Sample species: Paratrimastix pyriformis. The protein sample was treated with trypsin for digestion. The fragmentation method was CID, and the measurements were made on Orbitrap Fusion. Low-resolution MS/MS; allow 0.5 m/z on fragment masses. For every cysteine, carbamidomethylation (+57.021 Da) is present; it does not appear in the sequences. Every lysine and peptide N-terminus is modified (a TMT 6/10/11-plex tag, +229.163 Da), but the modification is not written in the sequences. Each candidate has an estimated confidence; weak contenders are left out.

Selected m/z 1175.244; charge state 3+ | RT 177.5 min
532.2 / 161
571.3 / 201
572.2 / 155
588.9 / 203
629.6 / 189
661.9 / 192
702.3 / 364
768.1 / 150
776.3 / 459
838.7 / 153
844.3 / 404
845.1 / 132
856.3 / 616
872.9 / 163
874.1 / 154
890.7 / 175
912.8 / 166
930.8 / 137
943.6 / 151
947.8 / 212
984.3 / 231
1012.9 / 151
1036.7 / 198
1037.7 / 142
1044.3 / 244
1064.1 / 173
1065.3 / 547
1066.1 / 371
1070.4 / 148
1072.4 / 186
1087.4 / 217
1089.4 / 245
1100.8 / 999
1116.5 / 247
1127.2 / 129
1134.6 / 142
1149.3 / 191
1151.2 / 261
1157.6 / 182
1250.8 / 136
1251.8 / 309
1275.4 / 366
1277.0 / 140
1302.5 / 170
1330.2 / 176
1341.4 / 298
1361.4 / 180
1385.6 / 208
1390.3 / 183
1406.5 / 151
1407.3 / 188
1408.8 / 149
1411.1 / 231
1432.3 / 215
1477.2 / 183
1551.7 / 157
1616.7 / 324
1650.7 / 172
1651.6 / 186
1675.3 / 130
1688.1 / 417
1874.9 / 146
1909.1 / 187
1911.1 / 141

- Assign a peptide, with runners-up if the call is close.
  #1 LLDGTDVCGDYLVWAGDGHTLLFDMLNQR - near certain

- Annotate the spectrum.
  776.3 y6; 1036.7 y8; 1250.8 y10; 1616.7 y14; 1477.2 y26++; 571.3 b3; 943.6 b7; 1275.4 b10; 1551.7 b12; 1650.7 b13; 1432.3 b24++; 1675.3 b28++; 844.3 b6 or y15++; 1037.7 y8 M+1; 1651.6 b13 M+1

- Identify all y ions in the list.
  y6, y8, y10, y14 and y26.